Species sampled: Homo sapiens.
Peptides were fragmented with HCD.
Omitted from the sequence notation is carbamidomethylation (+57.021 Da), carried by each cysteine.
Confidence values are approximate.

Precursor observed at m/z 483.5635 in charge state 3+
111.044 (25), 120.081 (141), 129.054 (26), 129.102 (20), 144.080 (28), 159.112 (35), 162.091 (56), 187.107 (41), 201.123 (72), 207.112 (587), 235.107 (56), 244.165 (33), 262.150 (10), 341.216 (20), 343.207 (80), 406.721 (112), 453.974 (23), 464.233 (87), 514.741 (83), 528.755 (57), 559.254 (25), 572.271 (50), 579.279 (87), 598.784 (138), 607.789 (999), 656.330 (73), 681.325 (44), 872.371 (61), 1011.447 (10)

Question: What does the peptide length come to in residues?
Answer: It has 13 residues.

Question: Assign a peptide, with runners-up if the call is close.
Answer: SFGTEDRPTDRPA
Estimated confidence: confident, 99%

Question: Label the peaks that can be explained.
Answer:
- 607.789: y11²⁺
- 207.112: a2
- 120.081: imm. F
- 598.784: y11-H2O²⁺
- 406.721: y7²⁺
- 464.233: y8²⁺
- 579.279: y10²⁺
- 343.207: y3
- 656.330: y6
- 528.755: y9²⁺
- 235.107: b2
- 681.325: y12²⁺
- 187.107: y2

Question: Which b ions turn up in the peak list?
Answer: b2.